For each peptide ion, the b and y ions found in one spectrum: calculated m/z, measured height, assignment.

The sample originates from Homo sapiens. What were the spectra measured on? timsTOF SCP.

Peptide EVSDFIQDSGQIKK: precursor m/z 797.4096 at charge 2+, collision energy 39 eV
316.150 56 b3
388.292 65 y3
431.177 93 b4
516.350 88 y4
573.372 75 y5
578.246 57 b5
660.404 90 y6
691.330 43 b6
775.431 100 y7
903.489 42 y8
934.415 56 b8
1016.573 80 y9
1021.447 55 b9
1163.642 51 y10
1365.701 61 y12

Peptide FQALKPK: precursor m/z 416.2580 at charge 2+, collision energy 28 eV
244.166 52 y2
372.261 63 y3
460.255 75 b4
485.345 100 y4
556.382 98 y5
684.440 35 y6

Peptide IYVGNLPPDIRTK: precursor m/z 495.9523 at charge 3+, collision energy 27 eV
277.155 46 b2
316.690 70 y5++
365.216 55 y6++
376.223 47 b3
413.743 87 y7++
517.346 100 y4
527.306 73 y9++
547.287 38 b5
555.817 75 y10++
605.351 91 y11++
632.373 60 y5
660.372 33 b6
686.883 76 y12++
729.425 41 y6
826.478 49 y7
939.562 39 y8
1053.605 15 y9

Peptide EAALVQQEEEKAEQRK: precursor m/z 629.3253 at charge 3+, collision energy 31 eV
272.124 33 b3
385.208 21 b4
431.272 24 y3
484.277 21 b5
509.270 14 y8++
560.315 18 y4
573.791 2 y9++
631.352 20 y5
637.820 15 y10++
701.850 27 y11++
751.384 100 y12++
807.926 11 y13++
843.444 25 y14++
878.963 32 y15++
1017.532 21 y8
1274.634 21 y10

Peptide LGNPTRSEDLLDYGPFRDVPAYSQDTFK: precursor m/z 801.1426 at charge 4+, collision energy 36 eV
395.229 70 y3
444.709 52 y7++
485.733 72 b9++
510.256 53 y4
528.753 71 y9++
542.275 57 b10++
598.817 60 b11++
638.314 32 y5
639.357 39 b6
656.331 86 b12++
725.346 61 y6
737.862 54 b13++
766.373 82 b14++
835.912 100 y14++
864.423 53 y15++
888.410 41 y7
888.434 31 b16++
945.955 51 y16++
959.447 55 y8
970.459 66 b9
1003.468 37 y17++
1023.998 59 b18++
1056.500 29 y9
1073.532 59 b19++
1083.543 40 b10

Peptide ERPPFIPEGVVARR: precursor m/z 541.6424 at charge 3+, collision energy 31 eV
286.151 68 b2
329.211 77 y6++
331.220 63 y2
370.708 71 b6++
442.259 76 y8++
501.326 39 y4
572.335 83 y10++
620.862 61 y11++
627.325 45 b5
657.415 42 y6
669.388 100 y12++
740.409 23 b6
883.511 53 y8
966.504 34 b8

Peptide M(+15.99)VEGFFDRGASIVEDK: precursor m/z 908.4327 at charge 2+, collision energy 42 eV
376.154 78 b3
391.182 78 y3
490.251 100 y4
842.339 77 b7
974.527 77 y9

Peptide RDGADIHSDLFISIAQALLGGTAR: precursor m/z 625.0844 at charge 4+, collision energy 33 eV
404.225 37 y4
461.247 42 y5
484.215 58 b9++
515.221 43 b5
540.757 100 b10++
574.331 47 y6
614.291 44 b11++
628.305 42 b6
670.833 51 b12++
687.415 40 y7
714.349 56 b13++
758.452 59 y8
765.364 28 b7
770.891 58 b14++
806.410 49 b15++
870.439 20 b16++
886.510 16 y9
905.958 38 b17++
957.548 12 y10

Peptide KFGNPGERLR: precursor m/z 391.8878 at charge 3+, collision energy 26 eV
288.203 38 y2
364.214 54 y6++
421.236 49 y7++
444.304 33 y3
449.746 55 y8++
523.281 100 y9++
630.368 53 y5
727.421 31 y6

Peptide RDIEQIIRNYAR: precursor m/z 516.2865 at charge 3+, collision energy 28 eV
272.135 47 b2
409.219 65 y3
434.748 59 b7++
514.262 52 b4
517.299 100 y8++
523.262 37 y4
569.820 52 b9++
642.321 37 b5
651.352 53 b10++
686.870 62 b11++
695.875 56 y11++
755.405 76 b6

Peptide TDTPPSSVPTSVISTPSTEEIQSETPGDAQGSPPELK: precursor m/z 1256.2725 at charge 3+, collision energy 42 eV
260.197 60 y2
583.345 45 y5
648.825 100 y13++
713.346 85 y14++
727.398 49 y7
785.368 78 b8
855.457 56 y8
983.468 73 b10
1070.500 62 b11
1149.043 36 y22++
1169.568 57 b12
1349.159 49 y26++
1369.685 36 b14

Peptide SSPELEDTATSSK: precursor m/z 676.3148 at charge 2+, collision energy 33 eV
234.145 37 y2
272.124 53 b3
321.177 37 y3
401.167 71 b4
422.225 17 y4
493.262 25 y5
514.251 69 b5
594.309 100 y6
643.293 62 b6
709.336 5 y7
838.379 78 y8
951.463 21 y9
1080.505 18 y10
1177.558 34 y11

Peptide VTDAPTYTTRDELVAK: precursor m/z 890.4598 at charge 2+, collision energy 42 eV
218.150 100 y2
316.150 73 b3
317.218 97 y3
387.187 56 b4
849.399 58 b8
931.521 39 y8

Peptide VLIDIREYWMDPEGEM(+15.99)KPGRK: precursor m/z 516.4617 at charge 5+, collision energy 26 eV
457.288 57 y4
459.745 6 y8++
554.355 56 b5
572.793 100 y10++
585.383 51 y5
594.824 73 b9++
630.306 76 y11++
839.499 31 b7
1002.562 29 b8